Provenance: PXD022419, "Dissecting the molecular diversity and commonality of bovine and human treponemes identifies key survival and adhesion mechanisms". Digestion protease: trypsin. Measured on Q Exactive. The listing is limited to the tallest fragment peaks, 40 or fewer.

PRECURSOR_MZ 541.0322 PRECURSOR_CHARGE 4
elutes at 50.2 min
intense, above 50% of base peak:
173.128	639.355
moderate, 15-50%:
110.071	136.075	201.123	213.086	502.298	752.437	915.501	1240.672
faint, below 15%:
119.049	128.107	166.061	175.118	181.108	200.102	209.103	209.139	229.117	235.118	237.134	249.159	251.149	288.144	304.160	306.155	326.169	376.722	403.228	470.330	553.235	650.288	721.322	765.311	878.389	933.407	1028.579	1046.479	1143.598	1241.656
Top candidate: SLAPHAQTDPDLYLHVVER
Certainty: 0.99
Modifications: none | Explained intensity: 87% | Bonds covered: 10 of 18 | Protein match: 4-hydroxybutyryl-CoA dehydratase/vinylacetyl-CoA-Delta-isomerase (HMPREF9195_01869, A0AA87NQI7) | Residues: 158-176 | Neutral mass: 2160.100 Da | Order not shown by the fragments: S1-L2, A3-D9, P10-D11
Peaks accounted for: 110.071 is Imm-H | 136.075 is Imm-Y | 173.128 is a2+ | 175.118 is y1+ | 181.108 is int. HA-CO | 200.102 is int. AQ | 201.123 is b2+ | 209.103 is int. HA | 209.139 is int. HV-CO | 213.086 is int. DP | 229.117 is int. DL | 235.118 is int. PH | 237.134 is int. HV | 251.149 is int. LH | 304.160 is y2+ | 306.155 is int. APH | 326.169 is int. PDL | 376.722 is y6++ | 403.228 is y3+ | 502.298 is y4+ | 639.355 is y5+ | 650.288 is int. PHAQTD | 752.437 is y6+ | 915.501 is y7+ | 1028.579 is y8+ | 1240.672 is y10+